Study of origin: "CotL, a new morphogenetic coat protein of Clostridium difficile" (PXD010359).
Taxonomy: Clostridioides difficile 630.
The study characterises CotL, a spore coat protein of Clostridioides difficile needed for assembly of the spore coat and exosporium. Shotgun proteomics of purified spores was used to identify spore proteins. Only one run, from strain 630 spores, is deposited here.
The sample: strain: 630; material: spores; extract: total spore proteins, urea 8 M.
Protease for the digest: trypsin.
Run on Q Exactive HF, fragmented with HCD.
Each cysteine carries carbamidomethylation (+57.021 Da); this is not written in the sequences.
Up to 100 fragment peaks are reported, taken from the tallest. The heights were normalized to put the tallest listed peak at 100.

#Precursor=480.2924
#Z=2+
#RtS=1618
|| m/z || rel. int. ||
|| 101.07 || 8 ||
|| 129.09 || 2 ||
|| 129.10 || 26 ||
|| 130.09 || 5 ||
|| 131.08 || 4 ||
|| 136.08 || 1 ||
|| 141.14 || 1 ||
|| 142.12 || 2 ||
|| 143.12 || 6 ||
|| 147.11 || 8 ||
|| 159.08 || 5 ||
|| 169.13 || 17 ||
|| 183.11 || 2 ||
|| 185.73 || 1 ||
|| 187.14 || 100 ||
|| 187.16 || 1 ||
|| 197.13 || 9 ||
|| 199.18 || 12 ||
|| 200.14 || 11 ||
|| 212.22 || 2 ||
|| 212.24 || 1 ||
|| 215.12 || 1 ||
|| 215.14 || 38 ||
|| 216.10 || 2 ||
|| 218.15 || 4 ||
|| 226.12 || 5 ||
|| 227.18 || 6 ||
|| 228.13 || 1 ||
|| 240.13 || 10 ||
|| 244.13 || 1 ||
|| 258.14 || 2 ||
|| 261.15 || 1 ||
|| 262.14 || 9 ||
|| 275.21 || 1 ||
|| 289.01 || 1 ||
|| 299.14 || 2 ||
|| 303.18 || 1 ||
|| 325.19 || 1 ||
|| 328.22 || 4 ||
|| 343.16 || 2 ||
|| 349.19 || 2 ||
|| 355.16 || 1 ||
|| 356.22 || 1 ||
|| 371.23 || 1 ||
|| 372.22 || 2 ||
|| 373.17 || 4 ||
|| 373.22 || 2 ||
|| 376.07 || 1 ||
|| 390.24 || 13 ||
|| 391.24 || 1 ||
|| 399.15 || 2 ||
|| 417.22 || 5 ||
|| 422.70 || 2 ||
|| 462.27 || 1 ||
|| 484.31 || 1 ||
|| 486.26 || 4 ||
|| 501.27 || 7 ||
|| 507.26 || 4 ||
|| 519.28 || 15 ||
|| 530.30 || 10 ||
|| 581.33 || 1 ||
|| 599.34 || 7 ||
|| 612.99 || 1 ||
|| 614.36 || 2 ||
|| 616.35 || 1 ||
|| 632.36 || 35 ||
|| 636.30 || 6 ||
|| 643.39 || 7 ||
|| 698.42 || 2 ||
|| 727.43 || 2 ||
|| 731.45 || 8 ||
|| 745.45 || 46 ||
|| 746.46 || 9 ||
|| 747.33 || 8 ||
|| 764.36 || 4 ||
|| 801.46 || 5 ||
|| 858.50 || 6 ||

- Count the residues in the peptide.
  It has 8 residues.

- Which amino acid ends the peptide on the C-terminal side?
  K, that is, lysine.

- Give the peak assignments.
  y1-H2O	129.10
y1-NH3	130.09
y1	147.11
a2	187.14
b2-H2O	197.13
internal-LI-CO	199.18
b2	215.14
internal-LI	227.18
internal-EK-H2O	240.13
y2-H2O	244.13
internal-EK	258.14
y2	262.14
b3	328.22
internal-EKD-H2O	355.16
internal-ILE	356.22
internal-LEK	371.23
y3-H2O	372.22
internal-EKD	373.17
y3	390.24
internal-ILEK	484.31
internal-LEKD	486.26
y4-H2O	501.27
y4	519.28
y5-H2O	614.36
y5	632.36
y6-H2O	727.43
y6	745.45

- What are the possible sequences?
  TLILEKDK
Confidence: 0.99
Likely co-fragmented peptide: TGGTLLNQR, charge 2, m/z 480.27; its peaks: b2 159.08, b3 216.10, y2 303.18, y3 417.22, y4 530.30, y5 643.39, y7 801.46